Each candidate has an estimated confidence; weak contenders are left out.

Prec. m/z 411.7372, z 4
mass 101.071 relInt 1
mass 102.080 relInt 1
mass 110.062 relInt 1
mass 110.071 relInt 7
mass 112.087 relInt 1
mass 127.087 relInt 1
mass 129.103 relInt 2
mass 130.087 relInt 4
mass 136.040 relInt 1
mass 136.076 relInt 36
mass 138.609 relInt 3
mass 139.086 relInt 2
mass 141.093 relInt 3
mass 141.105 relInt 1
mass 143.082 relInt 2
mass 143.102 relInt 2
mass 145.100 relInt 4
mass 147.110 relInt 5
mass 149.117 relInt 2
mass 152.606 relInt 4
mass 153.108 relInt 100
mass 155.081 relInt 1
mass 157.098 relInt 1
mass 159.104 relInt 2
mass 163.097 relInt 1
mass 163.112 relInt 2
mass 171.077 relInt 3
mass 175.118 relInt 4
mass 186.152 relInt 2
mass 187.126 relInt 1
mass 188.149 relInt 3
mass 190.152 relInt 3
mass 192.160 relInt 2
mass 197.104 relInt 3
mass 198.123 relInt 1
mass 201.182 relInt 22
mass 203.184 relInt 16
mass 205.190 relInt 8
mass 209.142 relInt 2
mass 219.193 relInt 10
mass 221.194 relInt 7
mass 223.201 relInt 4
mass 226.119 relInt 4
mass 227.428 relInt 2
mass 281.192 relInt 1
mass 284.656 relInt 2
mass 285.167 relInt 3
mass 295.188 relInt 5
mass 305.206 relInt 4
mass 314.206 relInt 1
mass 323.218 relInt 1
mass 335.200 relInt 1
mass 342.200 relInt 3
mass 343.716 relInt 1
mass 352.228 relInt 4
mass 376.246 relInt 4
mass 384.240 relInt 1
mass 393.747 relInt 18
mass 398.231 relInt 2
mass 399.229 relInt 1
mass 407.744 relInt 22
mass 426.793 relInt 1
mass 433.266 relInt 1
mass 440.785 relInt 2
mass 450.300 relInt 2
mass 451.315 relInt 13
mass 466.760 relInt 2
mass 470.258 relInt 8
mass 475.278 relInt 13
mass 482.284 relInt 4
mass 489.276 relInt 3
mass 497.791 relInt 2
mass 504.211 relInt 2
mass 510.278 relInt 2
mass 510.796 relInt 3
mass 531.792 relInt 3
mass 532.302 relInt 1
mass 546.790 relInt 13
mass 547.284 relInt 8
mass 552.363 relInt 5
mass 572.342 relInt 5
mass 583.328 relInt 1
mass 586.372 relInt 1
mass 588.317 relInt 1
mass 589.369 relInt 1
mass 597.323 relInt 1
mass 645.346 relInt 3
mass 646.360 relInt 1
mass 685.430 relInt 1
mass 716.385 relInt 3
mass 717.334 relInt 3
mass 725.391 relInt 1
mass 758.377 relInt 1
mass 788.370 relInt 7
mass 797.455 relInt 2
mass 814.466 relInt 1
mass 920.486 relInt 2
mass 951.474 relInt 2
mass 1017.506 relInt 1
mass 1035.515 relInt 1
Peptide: [+304.2054]-AGRPQYDTK[+304.2054] (99%)
PTMs: an iTRAQ 8-plex tag on the N-terminus and an iTRAQ 8-plex tag on K9
Formula: C58[13C]14H118N20[15N]2O21
Precursor error: -3.4 ppm
Share of listed intensity explained: 24%
Bonds covered: 8 of 8
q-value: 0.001
Precursor neutral mass: 1642.920 Da
Stretches of unproven order: none
Identified fragments: 451.315: y1, 552.363: y2, 376.246: b1, 433.266: b2, 589.369: b3, 295.188: b3++, 343.716: b4++, 407.744: b5++, 489.276: b6++, 546.790: b7++, 597.323: b8++, 572.342: b3-NH3, 335.200: b4-NH3++, 797.455: b5-NH3, 399.229: b5-NH3++, 588.317: b8-H2O++, 101.071: Q immonium, 112.087: R-NH3 immonium, 136.076: Y immonium

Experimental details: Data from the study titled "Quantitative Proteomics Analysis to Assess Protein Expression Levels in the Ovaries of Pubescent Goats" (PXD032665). The sample under study is from Capra hircus. Experimental condition: strain: Anhui white goat; material: ovary; itraq mix: prepubertal and pubertal ovaries. The peptides come from proteins digested with trypsin. Spectra from Q Exactive HF.